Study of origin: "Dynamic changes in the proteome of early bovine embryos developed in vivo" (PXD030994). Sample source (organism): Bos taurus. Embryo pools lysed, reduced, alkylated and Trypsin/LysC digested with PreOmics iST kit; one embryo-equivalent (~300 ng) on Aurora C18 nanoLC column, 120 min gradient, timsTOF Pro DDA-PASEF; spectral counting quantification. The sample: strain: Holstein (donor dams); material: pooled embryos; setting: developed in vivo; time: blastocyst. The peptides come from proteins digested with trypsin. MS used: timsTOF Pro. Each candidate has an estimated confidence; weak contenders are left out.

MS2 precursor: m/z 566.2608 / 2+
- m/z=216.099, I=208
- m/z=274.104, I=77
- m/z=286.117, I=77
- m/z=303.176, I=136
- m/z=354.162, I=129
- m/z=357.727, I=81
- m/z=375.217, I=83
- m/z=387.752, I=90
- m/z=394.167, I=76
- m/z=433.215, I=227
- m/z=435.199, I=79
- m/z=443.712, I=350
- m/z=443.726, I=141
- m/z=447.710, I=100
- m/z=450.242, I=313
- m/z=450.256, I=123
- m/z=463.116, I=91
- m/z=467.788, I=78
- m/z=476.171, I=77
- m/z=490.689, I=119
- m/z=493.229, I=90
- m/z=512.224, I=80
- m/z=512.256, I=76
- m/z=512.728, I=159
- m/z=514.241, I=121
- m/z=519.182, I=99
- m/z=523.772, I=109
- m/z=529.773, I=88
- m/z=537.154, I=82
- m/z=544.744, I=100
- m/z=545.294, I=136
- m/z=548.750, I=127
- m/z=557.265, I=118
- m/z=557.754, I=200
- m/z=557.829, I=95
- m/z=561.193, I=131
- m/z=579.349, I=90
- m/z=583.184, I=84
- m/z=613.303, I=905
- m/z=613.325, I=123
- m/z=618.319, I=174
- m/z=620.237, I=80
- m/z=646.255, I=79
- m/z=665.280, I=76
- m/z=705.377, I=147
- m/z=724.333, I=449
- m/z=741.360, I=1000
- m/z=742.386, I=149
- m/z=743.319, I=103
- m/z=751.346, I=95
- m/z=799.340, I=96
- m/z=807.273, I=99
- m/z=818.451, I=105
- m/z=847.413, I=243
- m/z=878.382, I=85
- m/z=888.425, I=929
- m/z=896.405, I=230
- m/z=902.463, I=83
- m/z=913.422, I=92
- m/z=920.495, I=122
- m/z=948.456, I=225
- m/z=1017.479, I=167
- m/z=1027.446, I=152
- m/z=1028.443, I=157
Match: NEFQYFQR
Chance of being right: 99%
Error: -6.6 ppm
Bonds covered: 6 of 7
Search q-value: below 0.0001
Protein: Dihydrofolate reductase (DHFR, P00376)
Observed mass: 1130.507 Da
Annotation: 741.36 is y(5); 888.43 is y(6); 613.30 is y(4); 724.33 is y(5)-NH3; 450.24 is y(3); 433.22 is y(3)-NH3; 216.10 is a(2); 557.75 is precursor-NH3 2+; 1017.48 is y(7); 303.18 is y(2)